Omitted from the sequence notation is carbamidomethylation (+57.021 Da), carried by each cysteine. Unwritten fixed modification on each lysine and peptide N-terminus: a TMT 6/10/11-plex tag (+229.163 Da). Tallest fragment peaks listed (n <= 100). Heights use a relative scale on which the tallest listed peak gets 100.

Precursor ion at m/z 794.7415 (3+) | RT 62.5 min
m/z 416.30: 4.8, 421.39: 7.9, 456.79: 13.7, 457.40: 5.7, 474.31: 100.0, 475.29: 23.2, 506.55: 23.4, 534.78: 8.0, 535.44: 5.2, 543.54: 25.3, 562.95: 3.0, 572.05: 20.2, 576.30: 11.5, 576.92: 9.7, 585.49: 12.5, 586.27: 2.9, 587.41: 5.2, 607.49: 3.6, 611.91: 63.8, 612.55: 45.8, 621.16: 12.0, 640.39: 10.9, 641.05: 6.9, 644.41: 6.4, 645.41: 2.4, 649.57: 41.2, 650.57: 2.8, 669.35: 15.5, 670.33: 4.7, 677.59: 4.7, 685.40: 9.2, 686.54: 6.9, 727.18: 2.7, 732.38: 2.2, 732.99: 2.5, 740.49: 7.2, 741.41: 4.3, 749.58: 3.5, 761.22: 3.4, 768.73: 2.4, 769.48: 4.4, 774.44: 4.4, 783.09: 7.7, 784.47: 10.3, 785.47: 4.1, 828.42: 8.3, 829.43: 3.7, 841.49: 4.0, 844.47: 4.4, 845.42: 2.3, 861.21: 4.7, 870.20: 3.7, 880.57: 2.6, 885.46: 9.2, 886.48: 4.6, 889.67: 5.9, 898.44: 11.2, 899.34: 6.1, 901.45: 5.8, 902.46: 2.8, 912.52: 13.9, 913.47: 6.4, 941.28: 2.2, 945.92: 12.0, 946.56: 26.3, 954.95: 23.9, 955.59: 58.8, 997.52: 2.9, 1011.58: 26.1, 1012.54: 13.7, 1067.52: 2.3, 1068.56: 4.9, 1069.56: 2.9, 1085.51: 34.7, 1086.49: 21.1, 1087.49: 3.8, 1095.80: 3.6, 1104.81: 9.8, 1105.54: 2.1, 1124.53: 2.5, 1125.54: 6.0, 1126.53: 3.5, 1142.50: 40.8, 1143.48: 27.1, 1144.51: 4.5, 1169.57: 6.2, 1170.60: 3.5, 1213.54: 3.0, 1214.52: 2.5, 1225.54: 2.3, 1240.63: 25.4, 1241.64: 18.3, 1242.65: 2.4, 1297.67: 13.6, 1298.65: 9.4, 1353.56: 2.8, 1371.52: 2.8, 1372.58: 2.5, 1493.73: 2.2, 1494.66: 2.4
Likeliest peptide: GEP[Oxidation]GVVGAVGTAGPSGP[Oxidation]SGLP[Oxidation]GER
How sure: 0.60
Alternatives: GEP[Oxidation]GVVGAVGTAGP[Oxidation]SGPSGLP[Oxidation]GER (prob. 0.15)
Positional isomers that this scan does not fully resolve.
Fragment assignments for the leading candidate: 474.31 -> y4 | 611.91 -> b12-H2O^2 | 649.57 -> b13^2 | 1142.50 -> y12 | 1085.51 -> y11 | 1143.48 -> y12 isotope | 1011.58 -> b9 | 1240.63 -> b12 | 543.54 -> y11^2 | 954.95 -> b20^2 | 475.29 -> y4 isotope | 1086.49 -> y11 isotope | 572.05 -> y12^2 | 1241.64 -> b12 isotope | 912.52 -> b8 | 1012.54 -> b9 isotope | 456.79 -> b8^2 | 1297.67 -> b13 | 585.49 -> b11^2 | 945.92 -> b20-H2O^2 | 621.16 -> b12^2 | 898.44 -> b19^2 | 640.39 -> b13-H2O^2 | 784.47 -> b6 | 1104.81 -> b23^2 | 1298.65 -> b13 isotope | 685.40 -> b5 | 913.47 -> b8 isotope | 644.41 -> y6 | 1169.57 -> b11 | 901.45 -> y9 | 587.41 -> y5 | 1068.56 -> b10 | 416.30 -> b2 | 844.47 -> y8 | 785.47 -> b6 isotope | 841.49 -> b7 | 1170.60 -> b11 isotope | 1213.54 -> y13 | 1069.56 -> b10 isotope | 902.46 -> y9 isotope | 1214.52 -> y13 isotope | 1124.53 -> y12-H2O | 645.41 -> y6 isotope | 1067.52 -> y11-H2O | 845.42 -> y8 isotope

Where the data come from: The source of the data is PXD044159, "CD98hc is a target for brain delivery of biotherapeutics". The specimen is from Homo sapiens. The proteins had been digested by trypsin. Acquired on Orbitrap Fusion with CID. Fragment masses are of low resolution, good to about 0.5 m/z.